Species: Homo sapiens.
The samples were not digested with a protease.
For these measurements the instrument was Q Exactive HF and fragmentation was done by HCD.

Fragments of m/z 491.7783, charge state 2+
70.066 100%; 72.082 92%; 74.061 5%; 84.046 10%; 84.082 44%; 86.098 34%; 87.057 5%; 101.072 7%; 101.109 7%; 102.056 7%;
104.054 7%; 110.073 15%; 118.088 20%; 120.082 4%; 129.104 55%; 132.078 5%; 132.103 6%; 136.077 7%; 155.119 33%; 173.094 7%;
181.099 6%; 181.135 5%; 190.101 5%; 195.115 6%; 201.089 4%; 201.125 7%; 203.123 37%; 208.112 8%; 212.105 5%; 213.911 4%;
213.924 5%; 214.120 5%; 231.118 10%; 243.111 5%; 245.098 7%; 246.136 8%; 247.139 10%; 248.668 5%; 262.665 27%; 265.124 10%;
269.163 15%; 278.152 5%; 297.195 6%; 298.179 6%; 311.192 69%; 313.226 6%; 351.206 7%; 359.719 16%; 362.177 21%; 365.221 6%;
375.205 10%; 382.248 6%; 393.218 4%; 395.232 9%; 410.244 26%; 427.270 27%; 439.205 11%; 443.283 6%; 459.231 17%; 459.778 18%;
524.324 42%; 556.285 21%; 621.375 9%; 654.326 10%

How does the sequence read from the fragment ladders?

Precursor (2+) at m/z 491.7783: neutral mass 981.542 Da.

y fragments, read from the C-terminus, starting with one water and one proton (19.018):
y1 118.088: +99.070 = V
y2 265.124: +147.036 = M(+15.99)
y3 362.177: +97.053 = P
y4 459.231: +97.054 = P
y5 556.285: +97.054 = P
MH+ exceeds the last y ion by 426.26, corresponding to an unresolved gap

b series from the N-terminal end, starting value H+ (1.007):
b ion 313.226: +312.219 = possibly R + R
b ion 427.270: +114.044 = N
b ion 524.324: +97.054 = P
b ion 621.375: +97.051 = P
From the last b ion up to MH+ less water: 343.16 = an unresolved gap

Partial sequence: (312.219 Da)NPPPM[+15.9949]V.

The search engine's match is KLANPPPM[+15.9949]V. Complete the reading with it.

KLA accounts for the 312.219 gap (calc. 312.216).
Its calculated mass is 981.532 Da, and the precursor gives 981.542.

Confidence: 99%
Matched peaks: y1 (118.088), y2 (265.124), y3 (362.177), y4 (459.231), y5 (556.285), b3 (313.226), b4 (427.270), b5 (524.324), b5++ (262.665), b6 (621.375), b6++ (311.192), b7++ (359.719), y2-CH4SO (201.125), y3-CH4SO (298.179), y4-CH4SO (395.232), b4-NH3 (410.244), b7-NH3++ (351.206), a1 (101.109), precursor-CH4SO++ (459.778), int. PP (195.115), int. NP (212.105), int. PM[+15.9949] (245.098), int. PPPM[+15.9949] (439.205), imm. P (70.066), imm. V (72.082), imm. K-NH3 (84.082), imm. L/I (86.098), imm. N (87.057), imm. M (104.054)